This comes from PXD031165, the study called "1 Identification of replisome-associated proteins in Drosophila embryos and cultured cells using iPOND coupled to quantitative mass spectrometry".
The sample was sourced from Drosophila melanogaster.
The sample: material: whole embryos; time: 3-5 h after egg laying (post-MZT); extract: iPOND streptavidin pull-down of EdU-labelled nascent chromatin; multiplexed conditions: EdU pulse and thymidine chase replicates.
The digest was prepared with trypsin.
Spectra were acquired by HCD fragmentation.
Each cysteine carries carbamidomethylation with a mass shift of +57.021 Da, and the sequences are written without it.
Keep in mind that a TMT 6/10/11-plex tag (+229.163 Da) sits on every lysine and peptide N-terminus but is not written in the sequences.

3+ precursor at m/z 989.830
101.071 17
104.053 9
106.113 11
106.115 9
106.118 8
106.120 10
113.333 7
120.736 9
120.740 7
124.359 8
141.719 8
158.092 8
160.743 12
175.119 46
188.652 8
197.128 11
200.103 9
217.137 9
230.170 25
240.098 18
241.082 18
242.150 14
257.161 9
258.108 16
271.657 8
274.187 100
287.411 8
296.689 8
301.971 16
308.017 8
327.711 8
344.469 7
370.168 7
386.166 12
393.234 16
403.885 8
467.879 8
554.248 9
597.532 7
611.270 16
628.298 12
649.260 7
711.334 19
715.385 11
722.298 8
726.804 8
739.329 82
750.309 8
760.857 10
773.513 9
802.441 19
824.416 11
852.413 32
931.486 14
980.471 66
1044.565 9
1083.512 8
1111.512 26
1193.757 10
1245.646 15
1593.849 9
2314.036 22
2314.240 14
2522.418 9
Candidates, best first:
- YCGQ[Deamidated]LQMIQEQISNLEAQITDVR	low
Observed mass: 2966.468 Da
Interpreted peaks: 175.119 is y1 +R, 274.187 is y2 +V, 802.441 is y7, 931.486 is y8 +E, 1044.565 is y9 +L, 1245.646 is y11 +SN, 393.234 is b1 +Y, 739.329 is b4 +CGQ[Deamidated], 852.413 is b5 +L, 980.471 is b6 +Q, 1111.512 is b7 +M, 158.092 is y1-NH3, 257.161 is y2-NH3, 722.298 is b4-NH3, 711.334 is a4, 824.416 is a5, 1083.512 is a7, 200.103 is internal AQ, 240.098 is internal QE-H2O, 242.150 is internal LQ, 258.108 is internal QE, 386.166 is internal QEQ, 101.071 is imm Q, 104.053 is imm M, 230.170 is cleaved tag